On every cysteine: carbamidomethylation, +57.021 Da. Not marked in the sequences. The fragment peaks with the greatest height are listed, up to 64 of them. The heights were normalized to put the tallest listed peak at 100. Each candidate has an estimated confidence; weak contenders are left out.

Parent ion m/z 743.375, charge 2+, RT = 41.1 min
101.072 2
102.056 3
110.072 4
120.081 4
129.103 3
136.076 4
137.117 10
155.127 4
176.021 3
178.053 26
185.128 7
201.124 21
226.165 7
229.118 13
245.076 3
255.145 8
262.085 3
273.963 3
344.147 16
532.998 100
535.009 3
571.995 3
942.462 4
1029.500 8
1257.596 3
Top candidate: VEDLSTCNDLIAK[Label:13C(6)15N(2)]
Confidence: very high, 99%
Other contenders: -
Elemental formula: C55[13C]6H104N14[15N]2O24S; Theoretical neutral mass: 1484.7272 Da; Share of listed intensity explained: 32%; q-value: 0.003; Source protein: Oxysterol-binding protein 1 (OSBP, P22059); Residues: 218-230; Stretches of unproven order: V1-E2, S5-I11
Annotated peaks:
ion	m/z
a2	201.124
b3	344.147
b2	229.118
y1-H2O	137.117
y9	1029.500
y2	226.165
y1	155.127
immonium E	102.056

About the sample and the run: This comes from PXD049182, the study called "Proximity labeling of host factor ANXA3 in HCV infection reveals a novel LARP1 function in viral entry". Recorded for this sample: organism: Homo sapiens; hepatitis C virus; strain: Huh7.5; material: cell lysate streptavidin pull-down; extract: biotinylated proteins, streptavidin enrichment, in-gel trypsin digest. Enzymatic digestion was performed using trypsin. The measurements used Q Exactive as the mass spectrometer and HCD for fragmentation.